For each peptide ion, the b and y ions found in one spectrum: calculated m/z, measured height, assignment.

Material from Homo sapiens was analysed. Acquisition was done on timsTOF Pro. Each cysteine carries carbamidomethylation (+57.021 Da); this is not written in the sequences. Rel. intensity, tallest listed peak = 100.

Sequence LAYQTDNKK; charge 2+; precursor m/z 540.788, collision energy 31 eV
* (389.251, 37) <y3+>
* (504.278, 99) <y4+>
* (605.325, 97) <y5+>
* (733.384, 81) <y6+>
* (896.447, 100) <y7+>
* (967.484, 72) <y8+>

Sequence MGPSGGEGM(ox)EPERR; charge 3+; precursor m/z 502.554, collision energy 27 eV
* (430.175, 19) <b5+>
* (510.232, 85) <y8++>
* (538.743, 69) <y9++>
* (557.315, 97) <y4+>
* (567.254, 91) <y10++>
* (610.770, 100) <y11++>
* (659.296, 45) <y12++>
* (666.271, 51) <b13++>
* (687.807, 89) <y13++>
* (1019.457, 31) <y8+>

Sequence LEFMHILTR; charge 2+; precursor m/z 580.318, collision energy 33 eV
* (243.134, 16) <b2+>
* (276.167, 19) <y2+>
* (389.251, 13) <y3+>
* (390.202, 23) <b3+>
* (502.335, 67) <y4+>
* (521.243, 12) <b4+>
* (639.394, 100) <y5+>
* (658.302, 12) <b5+>
* (770.434, 29) <y6+>
* (771.386, 5) <b6+>
* (917.503, 31) <y7+>
* (985.518, 9) <b8+>
* (1046.545, 26) <y8+>

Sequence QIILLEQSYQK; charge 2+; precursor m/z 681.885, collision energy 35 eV
* (355.234, 100) <b3+>
* (438.235, 59) <y3+>
* (653.325, 37) <y5+>
* (782.368, 42) <y6+>
* (895.452, 35) <y7+>
* (1008.536, 47) <y8+>
* (1088.599, 14) <b9+>
* (1121.620, 54) <y9+>

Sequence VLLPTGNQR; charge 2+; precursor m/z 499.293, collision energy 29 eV
* (213.160, 34) <b2+>
* (417.220, 33) <y3+>
* (474.242, 43) <y4+>
* (575.290, 48) <y5+>
* (672.342, 100) <y6+>
* (785.426, 88) <y7+>

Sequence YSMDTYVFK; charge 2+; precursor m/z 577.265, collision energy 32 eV
* (294.181, 79) <y2+>
* (382.143, 77) <b3+>
* (393.250, 100) <y3+>
* (556.313, 96) <y4+>
* (598.218, 69) <b5+>
* (657.361, 56) <y5+>
* (761.281, 10) <b6+>
* (772.388, 84) <y6+>
* (903.428, 88) <y7+>
* (990.460, 46) <y8+>

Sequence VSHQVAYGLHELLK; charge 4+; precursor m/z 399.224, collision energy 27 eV
* (502.324, 92) <y4+>
* (551.294, 100) <b5+>
* (639.382, 62) <y5+>
* (752.466, 72) <y6+>
* (809.488, 98) <y7+>
* (972.551, 59) <y8+>
* (1043.588, 90) <y9+>

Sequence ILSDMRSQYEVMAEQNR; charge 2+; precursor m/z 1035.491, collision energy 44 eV
* (314.207, 54) <b3+>
* (417.220, 100) <y3+>
* (546.263, 44) <y4+>
* (617.300, 34) <y5+>
* (748.341, 87) <y6+>
* (847.409, 51) <y7+>
* (976.452, 15) <y8+>
* (1094.530, 96) <b9+>
* (1139.515, 41) <y9+>
* (1223.573, 29) <b10+>
* (1267.574, 53) <y10+>
* (1354.606, 28) <y11+>

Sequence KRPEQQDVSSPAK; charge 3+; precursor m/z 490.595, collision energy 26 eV
* (315.203, 50) <y3+>
* (384.212, 100) <b6++>
* (402.235, 61) <y4+>
* (441.725, 42) <b7++>
* (489.267, 54) <y5+>
* (491.259, 27) <b8++>
* (511.299, 45) <b4+>
* (578.291, 22) <b10++>
* (588.335, 50) <y6+>
* (593.291, 34) <y11++>
* (639.357, 53) <b5+>
* (671.341, 54) <y12++>
* (703.362, 61) <y7+>
* (831.421, 16) <y8+>
* (882.443, 10) <b7+>
* (1088.522, 55) <y10+>
* (1155.575, 30) <b10+>

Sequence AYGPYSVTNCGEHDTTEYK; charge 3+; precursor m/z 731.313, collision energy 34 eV
* (292.129, 37) <b3+>
* (310.176, 61) <y2+>
* (447.204, 48) <y7++>
* (511.725, 65) <y8++>
* (540.236, 70) <y9++>
* (540.266, 32) <y4+>
* (620.251, 64) <y10++>
* (641.314, 41) <y5+>
* (677.272, 49) <y11++>
* (727.796, 79) <y12++>
* (756.341, 56) <y6+>
* (777.330, 66) <y13++>
* (820.846, 60) <y14++>
* (893.400, 19) <y7+>
* (902.378, 55) <y15++>
* (941.881, 90) <b17++>
* (950.905, 67) <y16++>
* (979.415, 100) <y17++>
* (1060.947, 47) <y18++>
* (1079.464, 52) <y9+>
* (1239.495, 19) <y10+>
* (1353.538, 27) <y11+>